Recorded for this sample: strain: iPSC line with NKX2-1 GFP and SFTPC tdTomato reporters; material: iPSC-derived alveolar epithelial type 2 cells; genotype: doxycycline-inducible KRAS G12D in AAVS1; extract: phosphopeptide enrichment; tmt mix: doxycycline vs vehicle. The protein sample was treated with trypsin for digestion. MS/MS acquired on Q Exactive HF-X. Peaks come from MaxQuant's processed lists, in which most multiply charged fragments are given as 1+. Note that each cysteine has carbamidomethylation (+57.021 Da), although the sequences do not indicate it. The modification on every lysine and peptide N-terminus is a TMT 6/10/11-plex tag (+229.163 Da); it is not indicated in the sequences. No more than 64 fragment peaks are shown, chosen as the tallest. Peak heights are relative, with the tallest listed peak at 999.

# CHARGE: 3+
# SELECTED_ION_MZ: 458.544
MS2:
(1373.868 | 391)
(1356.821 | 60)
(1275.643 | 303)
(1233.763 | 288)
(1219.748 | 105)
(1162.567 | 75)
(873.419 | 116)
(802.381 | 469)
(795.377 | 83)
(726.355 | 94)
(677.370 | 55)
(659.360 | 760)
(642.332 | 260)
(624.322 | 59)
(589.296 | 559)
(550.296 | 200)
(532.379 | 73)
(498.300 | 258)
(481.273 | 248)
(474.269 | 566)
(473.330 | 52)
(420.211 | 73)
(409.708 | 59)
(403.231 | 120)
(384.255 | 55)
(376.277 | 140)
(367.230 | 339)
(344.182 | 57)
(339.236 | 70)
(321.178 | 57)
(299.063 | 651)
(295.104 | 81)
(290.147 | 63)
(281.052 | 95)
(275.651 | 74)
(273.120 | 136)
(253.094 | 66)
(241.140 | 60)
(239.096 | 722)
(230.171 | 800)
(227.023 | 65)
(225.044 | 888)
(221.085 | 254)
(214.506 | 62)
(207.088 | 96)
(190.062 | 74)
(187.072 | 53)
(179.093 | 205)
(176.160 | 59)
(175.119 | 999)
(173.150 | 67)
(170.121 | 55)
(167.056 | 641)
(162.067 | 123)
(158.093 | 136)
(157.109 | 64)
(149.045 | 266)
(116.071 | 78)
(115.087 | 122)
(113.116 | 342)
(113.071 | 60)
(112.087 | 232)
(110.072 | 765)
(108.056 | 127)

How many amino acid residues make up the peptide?
Residues: 9.

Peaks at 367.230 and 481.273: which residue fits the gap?
Spacing 114.043 -> asparagine (N), residue mass 114.043.

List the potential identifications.
1. HNS[Phospho]HDALDR, probability 99%

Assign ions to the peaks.
175.119 -> y1, 290.147 -> y2, 403.231 -> y3, 474.269 -> y4, 589.296 -> y5, 726.355 -> y6, 367.230 -> b1, 481.273 -> b2, 241.140 -> b2++, 157.109 -> y1-H2O, 158.093 -> y1-NH3, 273.120 -> y2-NH3, 795.377 -> y7-H3PO4, 550.296 -> b3-H3PO4, 275.651 -> b3-H3PO4++, 344.182 -> b4-H3PO4++, 802.381 -> b5-H3PO4, 873.419 -> b6-H3PO4, 339.236 -> a1, 110.072 -> H immonium, 112.087 -> R-NH3 immonium, 230.171 -> tag ion

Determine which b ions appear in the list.
b1 and b2.

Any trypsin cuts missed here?
No, none.

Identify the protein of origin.
Sciellin (SCEL, O95171), residues 66 to 74.